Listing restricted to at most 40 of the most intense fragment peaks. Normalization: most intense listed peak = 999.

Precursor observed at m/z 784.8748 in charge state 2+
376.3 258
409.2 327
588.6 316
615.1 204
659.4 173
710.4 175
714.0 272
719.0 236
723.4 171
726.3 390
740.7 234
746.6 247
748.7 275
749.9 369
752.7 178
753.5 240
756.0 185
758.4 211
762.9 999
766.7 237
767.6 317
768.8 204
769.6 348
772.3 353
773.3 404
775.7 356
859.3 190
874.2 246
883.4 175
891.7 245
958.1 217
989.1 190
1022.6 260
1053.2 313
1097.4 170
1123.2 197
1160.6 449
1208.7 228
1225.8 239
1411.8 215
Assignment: [+229.1629]-MWYFTSDFSR 90%
Molecular formula: C71[13C]4H102N15[15N]O19S | Error: +1.2 ppm | Bonds covered: 4 of 9 | Protein match: Trimethyllysine dioxygenase, mitochondrial (TMLHE, Q9NVH6) | Order not shown by the fragments: F4-D7, F8-R10
Matched peaks: y3 409.2, b3 710.4, p-H2O++ 775.7, y7 859.3, y8 1022.6, b7 1160.6, y9 1208.7

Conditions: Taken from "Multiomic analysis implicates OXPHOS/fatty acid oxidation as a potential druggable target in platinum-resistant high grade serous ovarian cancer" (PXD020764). Sample origin: Homo sapiens. Digestion was done with trypsin. MS2 spectra: CID, acquired on Orbitrap Fusion. The fragment scans are low resolution (about ±0.5 m/z).